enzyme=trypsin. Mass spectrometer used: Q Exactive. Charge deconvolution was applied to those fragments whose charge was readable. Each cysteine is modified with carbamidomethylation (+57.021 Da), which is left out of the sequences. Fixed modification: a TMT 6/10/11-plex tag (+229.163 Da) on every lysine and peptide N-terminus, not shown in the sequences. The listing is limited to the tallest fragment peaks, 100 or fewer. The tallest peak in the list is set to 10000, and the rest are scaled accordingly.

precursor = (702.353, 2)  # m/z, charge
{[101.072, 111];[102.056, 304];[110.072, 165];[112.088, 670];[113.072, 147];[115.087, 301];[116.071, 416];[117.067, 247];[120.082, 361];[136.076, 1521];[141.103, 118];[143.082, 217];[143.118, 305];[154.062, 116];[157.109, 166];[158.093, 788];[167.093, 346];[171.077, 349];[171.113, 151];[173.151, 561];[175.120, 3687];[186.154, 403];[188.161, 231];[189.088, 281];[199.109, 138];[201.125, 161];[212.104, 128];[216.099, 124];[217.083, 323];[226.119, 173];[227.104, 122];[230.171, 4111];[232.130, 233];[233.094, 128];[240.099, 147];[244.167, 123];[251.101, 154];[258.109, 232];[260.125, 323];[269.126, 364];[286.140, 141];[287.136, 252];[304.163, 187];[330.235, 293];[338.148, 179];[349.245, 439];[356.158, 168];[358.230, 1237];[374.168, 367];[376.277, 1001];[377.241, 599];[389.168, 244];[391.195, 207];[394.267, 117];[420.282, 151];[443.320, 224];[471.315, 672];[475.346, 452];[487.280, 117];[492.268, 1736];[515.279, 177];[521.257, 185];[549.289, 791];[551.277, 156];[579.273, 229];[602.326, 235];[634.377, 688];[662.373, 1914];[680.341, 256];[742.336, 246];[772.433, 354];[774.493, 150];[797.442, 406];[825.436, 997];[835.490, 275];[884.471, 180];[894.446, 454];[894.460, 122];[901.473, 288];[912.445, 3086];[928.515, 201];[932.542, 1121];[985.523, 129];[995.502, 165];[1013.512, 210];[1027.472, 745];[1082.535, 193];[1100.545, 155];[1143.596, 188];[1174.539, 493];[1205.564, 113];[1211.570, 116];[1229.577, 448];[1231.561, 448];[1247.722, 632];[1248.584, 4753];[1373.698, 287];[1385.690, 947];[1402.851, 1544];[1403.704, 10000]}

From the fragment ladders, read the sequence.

The precursor has m/z 702.353 and charge 2+, which gives a neutral mass of 1402.691 Da.

y series read C-terminus first; origin at water plus a proton (19.018):
y1 175.120: +156.102 = R
y2 304.163: +129.043 = E
y3 391.195: +87.032 = S
y5 579.273: +188.078 = a gap consistent with G + M, or S + T
y6 742.336: +163.063 = Y
y8 912.445: +170.109 = a gap consistent with A + V, or G + L/I
y9 1027.472: +115.027 = D
From the last y ion up to MH+: 376.23 = F with the terminal +229.16

b ladder (N-terminus first), start = proton (1.007):
b1 377.241: +376.234 = F with the terminal +229.16
b2 492.268: +115.027 = D
b3 549.289: +57.021 = G
b4 662.373: +113.084 = L/I
b5 825.436: +163.063 = Y
b7 1013.512: +188.076 = a gap consistent with G + M, or S + T
b8 1100.545: +87.033 = S
b9 1229.577: +129.032 = E
MH+ minus water minus the last b ion: 156.11 = R

Sequence with mass gaps: FDGLY(188.076 Da)SER. Leu and Ile weigh the same, so both are written L.

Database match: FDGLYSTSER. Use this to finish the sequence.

Gap 188.076 -> ST (188.080)
Peptide mass: 1402.693 Da (calculated).

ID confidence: confident, 99%
Matched peaks: y(1) at 175.120, y(2) at 304.163, y(3) at 391.195, y(5) at 579.273, y(6) at 742.336, y(8) at 912.445, y(9) at 1027.472, b(1) at 377.241, b(2) at 492.268, b(3) at 549.289, b(4) at 662.373, b(5) at 825.436, b(7) at 1013.512, b(8) at 1100.545, b(9) at 1229.577, y(1)-H2O at 157.109, y(1)-NH3 at 158.093, y(2)-NH3 at 287.136, y(3)-NH3 at 374.168, y(8)-H2O at 894.446, b(6)-H2O at 894.460, b(7)-H2O at 995.502, b(8)-H2O at 1082.535, b(9)-H2O at 1211.570, a(1) at 349.245, a(4) at 634.377, a(5) at 797.442, a(7) at 985.523, parent at 1403.704, internal-DGL at 286.140, imm E at 102.056, imm R-NH3 at 112.088, imm F at 120.082, imm Y at 136.076, whole tag at 230.171